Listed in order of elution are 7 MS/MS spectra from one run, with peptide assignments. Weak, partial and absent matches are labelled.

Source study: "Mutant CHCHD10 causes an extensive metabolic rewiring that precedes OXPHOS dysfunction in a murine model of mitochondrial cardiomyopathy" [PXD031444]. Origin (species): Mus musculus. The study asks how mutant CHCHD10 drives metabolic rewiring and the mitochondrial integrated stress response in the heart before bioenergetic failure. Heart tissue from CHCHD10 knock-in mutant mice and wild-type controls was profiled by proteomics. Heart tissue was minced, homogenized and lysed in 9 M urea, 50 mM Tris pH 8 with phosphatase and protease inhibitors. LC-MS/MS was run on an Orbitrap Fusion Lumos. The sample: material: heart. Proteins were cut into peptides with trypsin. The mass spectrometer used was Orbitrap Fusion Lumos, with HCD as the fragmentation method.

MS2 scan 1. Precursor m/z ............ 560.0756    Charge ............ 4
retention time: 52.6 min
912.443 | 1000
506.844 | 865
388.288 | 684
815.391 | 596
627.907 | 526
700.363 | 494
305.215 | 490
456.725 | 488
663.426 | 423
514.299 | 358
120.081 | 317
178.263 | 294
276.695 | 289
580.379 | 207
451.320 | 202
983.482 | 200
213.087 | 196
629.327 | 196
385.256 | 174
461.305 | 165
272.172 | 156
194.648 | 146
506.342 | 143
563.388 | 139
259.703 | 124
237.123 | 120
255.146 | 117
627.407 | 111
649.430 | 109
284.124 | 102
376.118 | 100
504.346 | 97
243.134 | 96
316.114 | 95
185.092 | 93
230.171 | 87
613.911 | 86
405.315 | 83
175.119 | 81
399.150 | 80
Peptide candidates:
- K[TMTpro]FK[TMTpro]LEAPDADELPR	fairly high, 85%
- [TMTpro]-KFK[TMTpro]LEAPDADELPR	very low, 15%
The fragments leave the site open.
PTMs: a TMTpro tag on K1 and a TMTpro tag on K3
Calculated monoisotopic mass: 2236.2713 Da
Cleavages seen: 12 of 13
Source protein: Aconitate hydratase, mitochondrial (Aco2, Q99KI0)
Peak identities for the first candidate:
immonium F	120.081
y1	175.119
PD-28 internal	185.092
PD internal	213.087
LE internal	243.134
y2-17	255.146
y2	272.172
APD internal	284.124
cleaved tag	305.215
ADE internal	316.114
y3	385.256
PDAD internal	399.150
a1	405.315
y8^2	456.725
b3^2	506.844
y4	514.299
b4^2	563.388
b2	580.379
b5^2	627.907
y5	629.327
b6^2	663.426
y6	700.363
y7	815.391
y8	912.443
y9	983.482

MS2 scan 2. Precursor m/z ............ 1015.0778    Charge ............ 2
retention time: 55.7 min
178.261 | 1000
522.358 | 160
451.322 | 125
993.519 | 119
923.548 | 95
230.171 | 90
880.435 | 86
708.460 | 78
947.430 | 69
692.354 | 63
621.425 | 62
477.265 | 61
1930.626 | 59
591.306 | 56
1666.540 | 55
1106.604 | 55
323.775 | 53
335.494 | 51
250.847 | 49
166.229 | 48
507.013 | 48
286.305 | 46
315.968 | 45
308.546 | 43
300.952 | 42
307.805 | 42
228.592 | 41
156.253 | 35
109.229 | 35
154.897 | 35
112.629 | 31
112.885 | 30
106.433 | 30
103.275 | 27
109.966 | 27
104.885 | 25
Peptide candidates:
- [TMTpro]-GN[Deamidated]NTTSLLSQSVAK[TMTpro]	fairly high, 95%
PTMs: a TMTpro tag on the N-terminus, deamidation on N2 and a TMTpro tag on K14
Calculated monoisotopic mass: 2028.1348 Da
Cleavages seen: 10 of 13
Source protein: Cytochrome b-c1 complex subunit 2, mitochondrial (Uqcrc2, Q9DB77)
Peak identities:
y1	451.322
b2	477.265
y2	522.358
b3	591.306
y3	621.425
b4	692.354
y4	708.460
b6	880.435
y6	923.548
b7	993.519
b8	1106.604

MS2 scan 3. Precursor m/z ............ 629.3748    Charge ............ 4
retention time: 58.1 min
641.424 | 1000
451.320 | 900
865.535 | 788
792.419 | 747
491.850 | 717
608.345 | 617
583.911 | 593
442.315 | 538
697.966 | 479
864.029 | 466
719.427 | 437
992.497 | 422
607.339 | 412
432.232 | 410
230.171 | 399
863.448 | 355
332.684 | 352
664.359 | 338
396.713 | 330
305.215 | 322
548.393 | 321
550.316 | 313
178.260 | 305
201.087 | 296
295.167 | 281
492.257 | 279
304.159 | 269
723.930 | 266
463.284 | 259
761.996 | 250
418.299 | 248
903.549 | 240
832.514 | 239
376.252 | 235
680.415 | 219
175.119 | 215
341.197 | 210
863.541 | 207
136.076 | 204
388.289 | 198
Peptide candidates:
- [TMTpro]-ASSGGQAEQLDALVK[TMTpro]K[TMTpro]	high, 99%
PTMs: a TMTpro tag on the N-terminus, a TMTpro tag on K15 and a TMTpro tag on K16
Calculated monoisotopic mass: 2513.4635 Da
Cleavages seen: 15 of 15
Source protein: Glutaredoxin-related protein 5, mitochondrial (Glrx5, Q80Y14)
Peptide ends: one end was not made by the enzyme
Peak identities:
AE internal	201.087
cleaved tag	305.215
b1	376.252
y2^2	442.315
y1	451.320
b2	463.284
y3^2	491.850
y4^2	548.393
b3	550.316
y5^2	583.911
b4	607.339
y6^2	641.424
b5	664.359
y7^2	697.966
y8^2	761.996
b6	792.419
b7	863.448
b8	992.497

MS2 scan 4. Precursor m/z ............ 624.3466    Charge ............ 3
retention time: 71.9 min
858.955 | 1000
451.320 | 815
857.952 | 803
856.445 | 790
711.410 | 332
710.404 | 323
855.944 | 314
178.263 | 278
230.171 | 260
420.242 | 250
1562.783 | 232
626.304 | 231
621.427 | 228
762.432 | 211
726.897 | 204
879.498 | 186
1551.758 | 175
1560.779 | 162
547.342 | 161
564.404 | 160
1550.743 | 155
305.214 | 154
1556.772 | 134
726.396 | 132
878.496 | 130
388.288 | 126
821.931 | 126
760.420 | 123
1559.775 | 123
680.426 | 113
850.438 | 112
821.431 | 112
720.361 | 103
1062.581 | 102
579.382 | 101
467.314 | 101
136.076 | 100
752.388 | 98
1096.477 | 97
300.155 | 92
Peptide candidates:
- [TMTpro]-DFANVYVDAVK[TMTpro] + a sodium ion in place of a proton (+21.982 Da) (site open)	very low, 30%
Peak identities:
immonium Y	136.076
cleaved tag	305.214
b1	420.242
y1	451.320
y3	621.427
y10^2	726.396
y10^2+i	726.897
b4	752.388

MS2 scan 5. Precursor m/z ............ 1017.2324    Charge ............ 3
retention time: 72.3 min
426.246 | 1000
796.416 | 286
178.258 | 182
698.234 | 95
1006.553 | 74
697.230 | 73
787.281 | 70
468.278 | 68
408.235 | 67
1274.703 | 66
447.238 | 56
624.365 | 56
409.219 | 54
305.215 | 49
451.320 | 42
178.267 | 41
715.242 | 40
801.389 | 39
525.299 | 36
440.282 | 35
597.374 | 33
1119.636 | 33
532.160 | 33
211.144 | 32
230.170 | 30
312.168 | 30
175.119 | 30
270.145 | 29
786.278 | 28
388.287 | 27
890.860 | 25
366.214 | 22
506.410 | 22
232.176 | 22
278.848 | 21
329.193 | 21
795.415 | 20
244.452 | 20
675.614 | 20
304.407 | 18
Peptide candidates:
- [TMTpro]-YGVGDPILTEPAIAK[TMTpro]NPYDPPGR via the M+1 peak	fairly high, 90%
PTMs: a TMTpro tag on the N-terminus and a TMTpro tag on K15
Calculated monoisotopic mass: 3047.6577 Da
Cleavages seen: 10 of 22
Source protein: Titin (Ttn, A2ASS6)
Peak identities:
y1	175.119
PI internal	211.144
cleaved tag	305.215
y3-17	312.168
y3	329.193
y4-18	408.235
y4-17	409.219
y4	426.246
a1	440.282
b1	468.278
b2	525.299
b3	624.365
b5	796.416
y7	801.389
b7	1006.553
b8	1119.636

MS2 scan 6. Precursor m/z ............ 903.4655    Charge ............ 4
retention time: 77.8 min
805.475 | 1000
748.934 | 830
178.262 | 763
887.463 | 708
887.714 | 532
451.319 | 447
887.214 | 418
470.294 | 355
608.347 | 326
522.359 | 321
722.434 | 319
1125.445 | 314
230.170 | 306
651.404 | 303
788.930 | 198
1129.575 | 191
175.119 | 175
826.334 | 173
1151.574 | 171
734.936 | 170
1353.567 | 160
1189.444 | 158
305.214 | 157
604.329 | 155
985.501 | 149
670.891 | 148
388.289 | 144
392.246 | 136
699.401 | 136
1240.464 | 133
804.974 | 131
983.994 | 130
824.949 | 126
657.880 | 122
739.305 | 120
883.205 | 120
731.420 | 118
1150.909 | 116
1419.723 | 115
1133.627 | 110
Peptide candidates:
- [TMTpro]-K[TMTpro]SDFEVFDALK[TMTpro]LDSM[Oxidation]ESSETSC[Carbamidomethyl]R via the M+1 peak	fairly high, 90%
PTMs: a TMTpro tag on the N-terminus, a TMTpro tag on K1, a TMTpro tag on K11, oxidation on M15 and carbamidomethylation on C22
Calculated monoisotopic mass: 3608.8160 Da
Cleavages seen: 9 of 22
Source protein: 5'-AMP-activated protein kinase subunit beta-2 (Prkab2, Q6PAM0)
Peak identities:
y1	175.119
cleaved tag	305.214
b3^2	470.294
b5^2	608.347
b6^2	657.880
b7^2	731.420
y6	739.305
b8^2	788.930
y7	826.334
parent-64^4	887.214
parent-64^4+i	887.463
parent-64^4+2i	887.714
y10-64	1125.445
y10	1189.444
y12-64	1353.567

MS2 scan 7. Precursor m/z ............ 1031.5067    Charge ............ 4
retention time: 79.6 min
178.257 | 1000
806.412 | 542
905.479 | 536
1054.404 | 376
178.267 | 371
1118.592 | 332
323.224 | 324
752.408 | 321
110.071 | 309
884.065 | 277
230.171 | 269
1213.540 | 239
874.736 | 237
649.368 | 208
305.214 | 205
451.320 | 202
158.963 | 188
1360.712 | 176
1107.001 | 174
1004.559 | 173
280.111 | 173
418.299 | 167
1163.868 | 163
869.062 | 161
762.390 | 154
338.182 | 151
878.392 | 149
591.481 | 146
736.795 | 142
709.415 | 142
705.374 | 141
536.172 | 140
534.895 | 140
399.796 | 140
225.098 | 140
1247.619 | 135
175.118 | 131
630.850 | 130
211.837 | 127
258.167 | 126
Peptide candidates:
- [TMTpro]-C[Carbamidomethyl]FIC[Carbamidomethyl]DSRDPYHETLNPDSHLIENVVTTFAPNR via the M+1 peak	fairly high, 90%
PTMs: a TMTpro tag on the N-terminus, carbamidomethylation on C1 and carbamidomethylation on C4
Calculated monoisotopic mass: 4120.9696 Da
Cleavages seen: 10 of 31
Source protein: Laminin subunit beta-1 (Lamb1, P02469)
Peak identities:
immonium H	110.071
y1	175.118
cleaved tag	305.214
SHL internal	338.182
y6	705.374
y7	806.412
b11^2	878.392
y8	905.479
y9	1004.559
b15^2	1107.001
y10	1118.592
y11	1247.619
y12	1360.712